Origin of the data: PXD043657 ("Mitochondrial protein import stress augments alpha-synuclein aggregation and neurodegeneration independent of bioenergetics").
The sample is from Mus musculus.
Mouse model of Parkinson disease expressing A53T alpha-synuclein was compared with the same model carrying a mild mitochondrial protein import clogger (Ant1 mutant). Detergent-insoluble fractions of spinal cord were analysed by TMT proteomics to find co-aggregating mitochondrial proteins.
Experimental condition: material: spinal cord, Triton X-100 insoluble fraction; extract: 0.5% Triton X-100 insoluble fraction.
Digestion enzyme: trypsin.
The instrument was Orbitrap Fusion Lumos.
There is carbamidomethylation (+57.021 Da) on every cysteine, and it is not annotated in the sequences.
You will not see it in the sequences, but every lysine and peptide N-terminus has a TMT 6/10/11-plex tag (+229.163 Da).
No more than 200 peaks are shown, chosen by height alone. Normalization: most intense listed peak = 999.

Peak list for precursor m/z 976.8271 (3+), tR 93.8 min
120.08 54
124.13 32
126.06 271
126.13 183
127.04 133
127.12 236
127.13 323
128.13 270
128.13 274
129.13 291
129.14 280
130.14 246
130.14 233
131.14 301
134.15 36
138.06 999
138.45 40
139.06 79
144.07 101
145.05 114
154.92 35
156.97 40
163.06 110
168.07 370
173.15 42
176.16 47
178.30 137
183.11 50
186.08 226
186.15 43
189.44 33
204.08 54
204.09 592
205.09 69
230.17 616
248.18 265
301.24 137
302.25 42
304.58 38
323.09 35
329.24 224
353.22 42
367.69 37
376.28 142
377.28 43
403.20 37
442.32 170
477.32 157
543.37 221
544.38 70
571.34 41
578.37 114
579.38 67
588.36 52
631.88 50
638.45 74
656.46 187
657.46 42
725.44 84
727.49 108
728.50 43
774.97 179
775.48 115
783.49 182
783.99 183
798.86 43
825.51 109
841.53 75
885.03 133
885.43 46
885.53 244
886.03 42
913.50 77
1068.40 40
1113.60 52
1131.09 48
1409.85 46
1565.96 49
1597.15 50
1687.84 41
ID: VLTLANFTTK, glycosylated (about 1363 Da of glycan, composition uncertain) - 90%
Measured neutral mass: 2927.459 Da
Peaks accounted for:
* 138.06 = ox HexNAc fragment
* 230.17 = cleaved tag
* 204.09 = ox HexNAc
* 168.07 = ox HexNAc-2H2O
* 127.13 = reporter
* 131.14 = reporter
* 129.13 = reporter
* 129.14 = reporter
* 128.13 = reporter
* 128.13 = reporter
* 130.14 = reporter
* 885.53 = Y1 2+ 13C
* 127.12 = reporter
* 130.14 = reporter
* 186.08 = ox HexNAc-H2O
* 329.24 = b1
* 543.37 = b3
* 656.46 = b4
* 126.13 = reporter
* 783.99 = Y0 2+ 13C
* 783.49 = Y0 2+
* 442.32 = b2
* 477.32 = y2
* 376.28 = y1
* 301.24 = a1
* 885.03 = Y1 2+
* 578.37 = y3
* 727.49 = b5
* 144.07 = ox HexNAc fragment
* 725.44 = y4
* 139.06 = ox HexNAc fragment 13C
* 841.53 = b6
* 638.45 = b4-H2O
* 544.38 = b3 13C
* 205.09 = ox HexNAc 13C
* 579.38 = y3 13C
* 120.08 = F immonium
* 1565.96 = Y0
* 377.28 = y1 13C
* 728.50 = b5 13C
* 886.03 = Y1 2+ 13C2
* 657.46 = b4 13C
* 302.25 = a1 13C